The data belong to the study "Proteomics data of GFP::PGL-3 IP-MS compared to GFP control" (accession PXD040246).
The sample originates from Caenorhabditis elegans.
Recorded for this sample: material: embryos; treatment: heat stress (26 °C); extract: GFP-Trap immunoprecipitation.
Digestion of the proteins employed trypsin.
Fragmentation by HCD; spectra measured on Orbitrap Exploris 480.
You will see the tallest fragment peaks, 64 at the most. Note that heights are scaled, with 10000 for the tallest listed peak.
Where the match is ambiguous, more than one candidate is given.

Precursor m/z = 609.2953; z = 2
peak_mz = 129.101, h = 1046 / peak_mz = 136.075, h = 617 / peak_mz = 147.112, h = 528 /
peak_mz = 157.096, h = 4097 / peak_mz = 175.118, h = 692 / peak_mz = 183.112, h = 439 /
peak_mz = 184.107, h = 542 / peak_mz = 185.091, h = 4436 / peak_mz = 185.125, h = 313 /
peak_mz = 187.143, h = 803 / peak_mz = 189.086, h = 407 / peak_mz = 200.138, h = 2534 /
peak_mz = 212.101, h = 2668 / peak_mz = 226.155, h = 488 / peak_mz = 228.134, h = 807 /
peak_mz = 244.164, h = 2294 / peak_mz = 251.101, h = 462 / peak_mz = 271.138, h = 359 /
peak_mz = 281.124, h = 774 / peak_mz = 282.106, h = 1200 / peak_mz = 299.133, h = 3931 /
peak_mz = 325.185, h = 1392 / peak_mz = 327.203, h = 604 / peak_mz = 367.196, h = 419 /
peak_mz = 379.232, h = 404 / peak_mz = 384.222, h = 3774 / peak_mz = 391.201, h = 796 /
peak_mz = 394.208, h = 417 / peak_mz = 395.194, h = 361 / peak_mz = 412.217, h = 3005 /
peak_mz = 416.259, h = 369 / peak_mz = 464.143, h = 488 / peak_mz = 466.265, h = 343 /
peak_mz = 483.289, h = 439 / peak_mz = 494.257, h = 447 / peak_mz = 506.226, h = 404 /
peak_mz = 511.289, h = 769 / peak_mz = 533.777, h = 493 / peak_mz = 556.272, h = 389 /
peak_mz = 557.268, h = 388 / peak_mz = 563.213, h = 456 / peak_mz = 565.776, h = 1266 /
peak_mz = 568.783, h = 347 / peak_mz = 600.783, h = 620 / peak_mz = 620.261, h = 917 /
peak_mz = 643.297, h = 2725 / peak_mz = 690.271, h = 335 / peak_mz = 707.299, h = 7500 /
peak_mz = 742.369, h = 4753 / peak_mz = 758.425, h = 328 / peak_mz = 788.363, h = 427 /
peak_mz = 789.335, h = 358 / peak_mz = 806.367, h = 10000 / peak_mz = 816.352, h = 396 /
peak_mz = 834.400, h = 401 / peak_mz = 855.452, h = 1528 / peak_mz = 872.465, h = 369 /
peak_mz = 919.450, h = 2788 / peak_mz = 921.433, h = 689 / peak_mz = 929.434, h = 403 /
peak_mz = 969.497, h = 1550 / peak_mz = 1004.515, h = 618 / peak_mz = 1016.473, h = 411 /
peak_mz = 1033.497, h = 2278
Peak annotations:
129.10  y1-H2O
147.11  y1
157.10  a2
184.11  int PN-CO
185.09  b2
200.14  int NI-CO
212.10  int PN
226.16  y2-H2O
228.13  int NI
244.16  y2
271.14  a3
281.12  b3-H2O
282.11  b3-NH3
299.13  b3
325.19  int PNI
327.20  y3-CH4SO
384.22  a4
391.20  y3
394.21  b4-H2O
395.19  b4-NH3
412.22  b4
464.14  int SNDM[Oxidation]
483.29  a5
494.26  b5-NH3
506.23  y4
511.29  b5
533.78  y10-CH4SO++
556.27  y5-CH4SO
557.27  y10-NH3++
565.78  y10++
600.78  p-NH3++
620.26  y5
643.30  y6-CH4SO
690.27  y6-NH3
707.30  y6
742.37  y7-CH4SO
788.36  y7-H2O
789.34  y7-NH3
806.37  y7
855.45  y8-CH4SO
919.45  y8
969.50  y9-CH4SO
1016.47  y9-NH3
1033.50  y9
Candidate sequences:
1. SPNIVSNDM[Oxidation]PK	very high
Mods: oxidation on M9
Share of listed intensity explained: 89%
From protein: RNA helicase (ddx-19, Q22308)
Position in protein: 208-218
Protein's organism: Caenorhabditis elegans
Observed mass: 1216.576 Da
Residues the ladder does not order: none